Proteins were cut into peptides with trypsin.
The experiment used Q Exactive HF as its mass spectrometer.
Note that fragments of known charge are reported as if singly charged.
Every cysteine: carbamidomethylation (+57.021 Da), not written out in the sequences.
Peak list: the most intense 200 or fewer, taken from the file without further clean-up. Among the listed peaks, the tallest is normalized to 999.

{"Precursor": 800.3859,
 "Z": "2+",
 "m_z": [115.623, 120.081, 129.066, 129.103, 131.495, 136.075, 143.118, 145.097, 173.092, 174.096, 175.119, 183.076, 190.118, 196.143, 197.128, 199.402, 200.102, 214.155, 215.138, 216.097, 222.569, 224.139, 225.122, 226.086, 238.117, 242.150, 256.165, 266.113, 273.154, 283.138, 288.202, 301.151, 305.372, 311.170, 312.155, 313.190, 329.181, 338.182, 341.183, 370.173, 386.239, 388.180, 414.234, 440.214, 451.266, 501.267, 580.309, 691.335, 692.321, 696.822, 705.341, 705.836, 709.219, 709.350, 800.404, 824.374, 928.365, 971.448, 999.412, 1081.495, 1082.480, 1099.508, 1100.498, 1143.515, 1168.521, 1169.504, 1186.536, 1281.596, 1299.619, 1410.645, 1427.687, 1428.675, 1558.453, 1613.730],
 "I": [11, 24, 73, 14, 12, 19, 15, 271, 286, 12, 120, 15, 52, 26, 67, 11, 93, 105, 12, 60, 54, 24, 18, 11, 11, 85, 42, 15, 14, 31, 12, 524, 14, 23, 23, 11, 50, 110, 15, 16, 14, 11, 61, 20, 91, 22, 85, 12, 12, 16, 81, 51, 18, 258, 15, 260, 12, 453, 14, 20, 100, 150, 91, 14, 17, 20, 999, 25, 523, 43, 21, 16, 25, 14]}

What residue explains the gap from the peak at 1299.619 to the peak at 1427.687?
Delta = 128.068; match: glutamine (Q) (residue mass 128.059).

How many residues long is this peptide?
13 residues in total.

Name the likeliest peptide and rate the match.
TAQLSQFDEELYR (prob. 99%)

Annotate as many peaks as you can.
120.081  F immonium
136.075  Y immonium
145.097  a2+
173.092  b2+
174.096  b2+ isotope
175.119  y1+
200.102  internal AQ
214.155  internal QL-CO
216.097  internal SQ
242.150  internal QL
273.154  a3+
283.138  b3-H2O+
301.151  b3+
311.170  internal QLS-H2O
329.181  internal QLS
338.182  y2+
386.239  a4+
414.234  b4+
451.266  y3+
501.267  b5+
580.309  y4+
691.335  y5-H2O+
692.321  y5-NH3+
705.341  y11-H2O++
705.836  y11-H2O++ isotope
709.350  y5+
824.374  y6+
971.448  y7+
1081.495  y8-H2O+
1082.480  y8-NH3+
1099.508  y8+
1168.521  y9-H2O+
1169.504  y9-NH3+
1186.536  y9+
1299.619  y10+
1410.645  y11-NH3+
1427.687  y11+

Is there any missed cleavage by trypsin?
Missed cleavages: none.

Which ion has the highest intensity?
m/z 1186.536 corresponds to y9+, i.e. the last 9 residues (SQFDEELYR), charge 1+.